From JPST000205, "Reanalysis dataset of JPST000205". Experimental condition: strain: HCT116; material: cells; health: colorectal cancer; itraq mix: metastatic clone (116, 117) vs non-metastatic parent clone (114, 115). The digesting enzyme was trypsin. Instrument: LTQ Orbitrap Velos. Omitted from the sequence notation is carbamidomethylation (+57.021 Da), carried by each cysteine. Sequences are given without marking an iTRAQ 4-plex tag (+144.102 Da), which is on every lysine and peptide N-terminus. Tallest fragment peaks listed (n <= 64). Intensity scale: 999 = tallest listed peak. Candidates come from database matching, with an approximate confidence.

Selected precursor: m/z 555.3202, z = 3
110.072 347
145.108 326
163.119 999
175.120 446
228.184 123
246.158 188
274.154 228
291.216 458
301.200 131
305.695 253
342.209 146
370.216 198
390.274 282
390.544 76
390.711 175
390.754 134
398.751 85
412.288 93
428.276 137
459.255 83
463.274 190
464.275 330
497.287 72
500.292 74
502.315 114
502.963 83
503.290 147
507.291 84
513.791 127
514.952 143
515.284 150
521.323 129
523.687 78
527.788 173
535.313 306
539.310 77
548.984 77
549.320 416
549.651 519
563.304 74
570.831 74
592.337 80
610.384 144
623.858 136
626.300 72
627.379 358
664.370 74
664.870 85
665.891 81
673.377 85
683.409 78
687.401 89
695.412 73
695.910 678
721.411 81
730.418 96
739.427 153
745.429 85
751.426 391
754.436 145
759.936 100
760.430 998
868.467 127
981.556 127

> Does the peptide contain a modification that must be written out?
No, none to report.

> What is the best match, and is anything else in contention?
EHKLEEYKR
Est. probability: 99%

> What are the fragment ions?
175.120 (y1); 610.384 (y3); 305.695 (y3^2); 739.427 (y4); 370.216 (y4^2); 868.467 (y5); 981.556 (y6); 627.379 (y7^2); 695.910 (y8^2); 464.275 (y8^3); 274.154 (b1); 683.409 (b3); 342.209 (b3^2); 398.751 (b4^2); 463.274 (b5^2); 745.429 (b8^2); 721.411 (y4-H2O); 687.401 (y8-NH3^2); 246.158 (a1); 549.320 (parent-H2O^3); 549.651 (parent-NH3^3); 110.072 (imm. H); 145.108 (tag ion)